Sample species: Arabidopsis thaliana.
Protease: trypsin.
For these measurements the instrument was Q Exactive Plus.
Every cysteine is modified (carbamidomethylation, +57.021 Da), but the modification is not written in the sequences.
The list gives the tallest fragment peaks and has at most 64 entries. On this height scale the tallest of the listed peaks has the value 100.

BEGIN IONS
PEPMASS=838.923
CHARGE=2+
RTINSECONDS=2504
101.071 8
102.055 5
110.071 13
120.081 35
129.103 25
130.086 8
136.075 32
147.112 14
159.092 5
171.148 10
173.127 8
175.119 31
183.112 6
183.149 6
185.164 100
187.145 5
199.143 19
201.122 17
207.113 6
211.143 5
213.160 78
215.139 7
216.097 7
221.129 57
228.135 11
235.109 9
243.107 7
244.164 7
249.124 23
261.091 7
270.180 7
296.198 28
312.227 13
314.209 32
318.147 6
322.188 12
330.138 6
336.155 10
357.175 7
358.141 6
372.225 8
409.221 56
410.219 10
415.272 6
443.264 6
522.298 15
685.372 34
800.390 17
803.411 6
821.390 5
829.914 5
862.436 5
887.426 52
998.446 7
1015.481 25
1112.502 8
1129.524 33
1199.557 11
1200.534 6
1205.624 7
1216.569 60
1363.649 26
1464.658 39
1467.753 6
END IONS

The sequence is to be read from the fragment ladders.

The 2+ precursor at m/z 838.923 corresponds to a neutral mass of 1675.831 Da.

y series, reading in from the C-terminus, initial value water plus a proton (19.018):
y1 175.119: +156.101 = R
y2 322.188: +147.069 = F
y3 409.221: +87.033 = S
y4 522.298: +113.077 = L/I
y5 685.372: +163.074 = Y
y6 800.390: +115.018 = D
y7 887.426: +87.036 = S
y8 1015.481: +128.055 = Q
y9 1129.524: +114.043 = N
y10 1216.569: +87.045 = S
y11 1363.649: +147.080 = F
Subtracting the last y ion from MH+: 313.19 = a stretch that the mass alone does not identify

b fragments, read from the N-terminus, starting with one proton (1.007):
b2 213.160: +212.153 = a gap (could be L/I + V, in either order)
b3 314.209: +101.049 = T

Together the steps give {212.153}TFSNQSDYLSFR, with each open stretch written as its mass. Any L could be I.

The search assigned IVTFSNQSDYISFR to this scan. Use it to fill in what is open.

- IV: calculated 212.152, observed 212.153
Its calculated mass is 1675.821 Da, and the precursor gives 1675.831.

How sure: 99%
Peak annotations:
- 101.071: Q immonium
- 120.081: F immonium
- 136.075: Y immonium
- 173.127: internal-VT-CO
- 175.119: y(1)
- 183.112: internal-VT-H2O
- 185.164: a(2)
- 201.122: internal-VT
- 207.113: internal-FS-CO
- 213.160: b(2)
- 216.097: internal-QS
- 221.129: internal-TF-CO
- 235.109: internal-FS
- 243.107: internal-NQ
- 249.124: internal-TF
- 296.198: b(3)-H2O
- 314.209: b(3)
- 318.147: internal-TFS-H2O
- 322.188: y(2)
- 336.155: internal-TFS
- 409.221: y(3)
- 443.264: b(4)-H2O
- 522.298: y(4)
- 685.372: y(5)
- 800.390: y(6)
- 829.914: prec-H2O++
- 887.426: y(7)
- 998.446: y(8)-NH3
- 1015.481: y(8)
- 1112.502: y(9)-NH3
- 1129.524: y(9)
- 1216.569: y(10)
- 1363.649: y(11)
- 1464.658: y(12)